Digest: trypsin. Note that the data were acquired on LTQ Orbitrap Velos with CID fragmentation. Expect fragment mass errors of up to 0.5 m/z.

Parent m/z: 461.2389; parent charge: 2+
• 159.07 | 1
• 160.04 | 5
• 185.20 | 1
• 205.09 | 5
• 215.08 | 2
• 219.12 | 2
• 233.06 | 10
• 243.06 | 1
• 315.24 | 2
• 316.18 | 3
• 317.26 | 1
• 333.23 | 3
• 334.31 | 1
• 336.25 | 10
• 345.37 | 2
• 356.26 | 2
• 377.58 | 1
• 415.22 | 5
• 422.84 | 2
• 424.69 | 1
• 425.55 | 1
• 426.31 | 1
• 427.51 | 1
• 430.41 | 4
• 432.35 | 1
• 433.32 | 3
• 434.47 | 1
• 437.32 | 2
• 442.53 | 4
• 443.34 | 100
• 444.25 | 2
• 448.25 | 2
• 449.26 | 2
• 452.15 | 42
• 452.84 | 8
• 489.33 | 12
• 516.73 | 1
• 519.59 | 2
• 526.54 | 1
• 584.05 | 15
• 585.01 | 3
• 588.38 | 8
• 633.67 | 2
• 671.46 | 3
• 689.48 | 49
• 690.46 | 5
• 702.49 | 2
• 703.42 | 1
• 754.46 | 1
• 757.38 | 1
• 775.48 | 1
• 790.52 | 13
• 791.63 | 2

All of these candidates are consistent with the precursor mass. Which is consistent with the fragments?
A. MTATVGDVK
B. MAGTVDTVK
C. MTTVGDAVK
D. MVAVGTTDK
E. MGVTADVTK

C - MTTVGDAVK. A count of matched b and y ions gives 5 for A, 2 for B, 11 for C, 3 for D and 3 for E.

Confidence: very high, 99%
Ions assigned: {"y7": 689.48, "prec-H2O 2+": 452.15, "y8": 790.52, "y5": 489.33, "y7-H2O 2+": 336.25, "b2": 233.06, "y6": 588.38, "y7 13C": 690.46, "a2": 205.09, "b4": 433.32, "y7-H2O": 671.46, "b3-H2O": 316.18, "b2-H2O": 215.08, "y8 13C": 791.63}